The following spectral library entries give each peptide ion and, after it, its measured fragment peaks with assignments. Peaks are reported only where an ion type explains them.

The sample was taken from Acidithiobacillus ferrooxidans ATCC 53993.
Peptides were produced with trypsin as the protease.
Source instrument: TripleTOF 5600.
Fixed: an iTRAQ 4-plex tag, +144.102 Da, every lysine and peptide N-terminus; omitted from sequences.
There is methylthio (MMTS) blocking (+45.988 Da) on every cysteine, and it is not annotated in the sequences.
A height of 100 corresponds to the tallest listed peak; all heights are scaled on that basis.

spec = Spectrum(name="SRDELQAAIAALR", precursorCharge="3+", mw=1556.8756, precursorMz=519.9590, peak_list={430.27: (100.0, "y4"), 685.43: (63.8, "y7"), 614.39: (59.6, "y6"), 745.39: (54.1, "b5"), 615.28: (52.9, "b4-17"), 543.35: (50.0, "y5"), 175.12: (47.1, "y1"), 437.23: (47.1, "b6^2"), 632.31: (46.8, "b4"), 486.25: (45.8, "b3-17"), 252.14: (43.8, "b3^2"), 944.48: (34.7, "b7"), 604.31: (34.3, "a4"), 503.26: (31.3, "b3"), 873.44: (29.0, "b6"), 717.39: (27.4, "a5"), 1015.53: (26.9, "b8"), 271.18: (23.0, "y2-17"), 327.20: (22.7, "int. AAIA"), 916.49: (19.4, "a7")})
Match probability: 99%

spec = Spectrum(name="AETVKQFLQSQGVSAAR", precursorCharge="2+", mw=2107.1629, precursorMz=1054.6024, peak_list={1291.67: (100.0, "y12"), 1163.61: (86.3, "y11"), 903.45: (63.0, "y9"), 345.19: (36.9, "b2"), 428.23: (36.4, "b3-18"), 775.39: (34.4, "y8"), 1016.53: (34.0, "y10"), 1092.63: (33.6, "b7"), 945.56: (31.3, "b6"), 1333.76: (25.5, "b9"), 560.31: (23.5, "y6"), 446.24: (23.5, "b3"), 404.22: (22.3, "y4"), 782.44: (20.9, "y13^2"), 1205.70: (20.6, "b8"), 1273.68: (20.6, "y12-18"), 1045.59: (19.9, "precursor-18^2"), 1662.94: (19.8, "y14"), 545.31: (19.5, "b4"), 688.38: (17.0, "y7"), 1704.98: (15.0, "b13"), 1420.81: (14.9, "b10"), 923.01: (14.2, "b15-18^2"), 317.20: (13.8, "y3")})
Match probability: 90%

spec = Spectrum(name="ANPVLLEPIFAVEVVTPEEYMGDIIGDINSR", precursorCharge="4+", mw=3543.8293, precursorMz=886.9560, peak_list={881.51: (100.0, "b7"), 639.39: (77.2, "b5"), 526.30: (71.6, "b4"), 661.32: (53.8, "y6"), 489.27: (49.8, "y4"), 774.40: (42.1, "y7"), 752.47: (38.1, "b6"), 1059.53: (36.1, "y10"), 330.19: (29.9, "b2"), 427.24: (23.6, "b3"), 498.31: (21.6, "a4"), 120.08: (20.1, "immonium F"), 429.25: (19.5, "int. PIFA"), 1091.65: (19.4, "b9"), 1190.56: (18.2, "y11"), 519.20: (16.6, "int. PEEY"), 136.08: (15.0, "immonium Y"), 604.30: (13.5, "y5"), 978.56: (13.3, "b8"), 1002.51: (13.2, "y9"), 359.17: (12.8, "y3-17"), 1353.64: (12.8, "y12"), 1708.76: (12.8, "y15")})
Match probability: 99%

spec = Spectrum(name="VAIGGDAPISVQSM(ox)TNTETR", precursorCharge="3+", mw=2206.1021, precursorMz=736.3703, peak_list={728.40: (100.0, "b7"), 657.36: (86.8, "b6"), 1019.47: (32.6, "y9-64"), 1205.57: (26.6, "y11-64"), 428.30: (22.7, "b3"), 315.21: (19.9, "b2"), 955.42: (17.7, "y8"), 721.34: (15.8, "y6"), 1083.46: (13.6, "y9"), 1118.54: (13.4, "y10-64"), 276.17: (13.3, "y2"), 620.30: (12.4, "y5"), 244.18: (10.9, "b1"), 485.33: (10.8, "b4"), 400.30: (10.0, "a3"), 804.38: (9.6, "y7-64"), 1007.55: (9.5, "b10-18"), 700.41: (9.0, "a7"), 145.11: (8.6, "tag ion"), 542.34: (8.0, "b5"), 506.25: (7.6, "y4"), 825.47: (7.0, "b8"), 938.52: (7.0, "b9"), 704.32: (5.8, "y6-17"), 298.18: (5.0, "int. PIS"), 1269.55: (5.0, "y11")})
Match probability: 99%